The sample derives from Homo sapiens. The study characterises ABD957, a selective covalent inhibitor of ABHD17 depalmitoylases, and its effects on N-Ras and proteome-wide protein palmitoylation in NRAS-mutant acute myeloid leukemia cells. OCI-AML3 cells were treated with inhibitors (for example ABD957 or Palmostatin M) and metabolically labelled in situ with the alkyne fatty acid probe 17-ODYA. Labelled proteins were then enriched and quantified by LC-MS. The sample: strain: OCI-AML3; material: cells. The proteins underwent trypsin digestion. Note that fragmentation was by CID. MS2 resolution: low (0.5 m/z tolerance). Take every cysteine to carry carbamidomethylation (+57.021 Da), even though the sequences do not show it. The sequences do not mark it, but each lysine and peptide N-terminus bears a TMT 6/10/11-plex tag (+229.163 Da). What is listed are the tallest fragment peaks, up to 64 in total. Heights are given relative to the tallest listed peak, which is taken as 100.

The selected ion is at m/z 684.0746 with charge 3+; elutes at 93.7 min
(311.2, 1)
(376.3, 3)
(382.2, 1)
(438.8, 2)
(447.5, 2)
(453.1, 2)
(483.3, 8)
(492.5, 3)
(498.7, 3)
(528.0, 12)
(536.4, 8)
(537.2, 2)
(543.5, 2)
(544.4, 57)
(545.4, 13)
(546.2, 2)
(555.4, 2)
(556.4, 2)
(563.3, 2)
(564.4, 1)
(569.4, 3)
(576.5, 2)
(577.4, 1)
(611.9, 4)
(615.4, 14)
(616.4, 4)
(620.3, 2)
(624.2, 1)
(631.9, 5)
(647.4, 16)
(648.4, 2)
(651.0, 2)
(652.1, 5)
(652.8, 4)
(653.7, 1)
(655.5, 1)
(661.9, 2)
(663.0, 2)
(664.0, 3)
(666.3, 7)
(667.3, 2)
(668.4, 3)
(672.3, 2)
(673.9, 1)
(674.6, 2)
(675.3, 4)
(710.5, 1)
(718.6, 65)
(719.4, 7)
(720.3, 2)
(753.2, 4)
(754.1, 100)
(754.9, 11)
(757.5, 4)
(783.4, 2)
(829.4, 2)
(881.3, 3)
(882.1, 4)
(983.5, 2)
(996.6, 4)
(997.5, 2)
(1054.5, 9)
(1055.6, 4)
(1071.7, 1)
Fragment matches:
- 376.3: y1 +K
- 544.4: y3 +PA
- 615.4: y4 +A
- 757.5: y6 +AA
- 996.6: y9 +PAA
- 498.7: y9^2
- 1054.5: b10
- 528.0: b10^2
- 647.4: b13^2 +PAA
- 718.6: b15^2 +AA
- 754.1: b16^2 +A
- 668.4: y5-H2O
- 483.3: b9-H2O^2
- 545.4: y3 isotope
- 616.4: y4 isotope
- 997.5: y9 isotope
- 1055.6: b10 isotope
Plausible peptides:
* APVAAATTAAPAAAAAPAK (firm)
Modifications: only the fixed ones
Monoisotopic mass: 2049.1988 Da
Precursor error: +1.5 ppm
Share of listed intensity explained: 72%
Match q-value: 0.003
Source protein: Large ribosomal subunit protein uL10 (RPLP0, P05388)
Protein positions: 279-297
Protein's organism: Homo sapiens
Termini: one end was not made by the enzyme
Order not fixed by the main ion series: A1-A10, P11-A13, P17-A18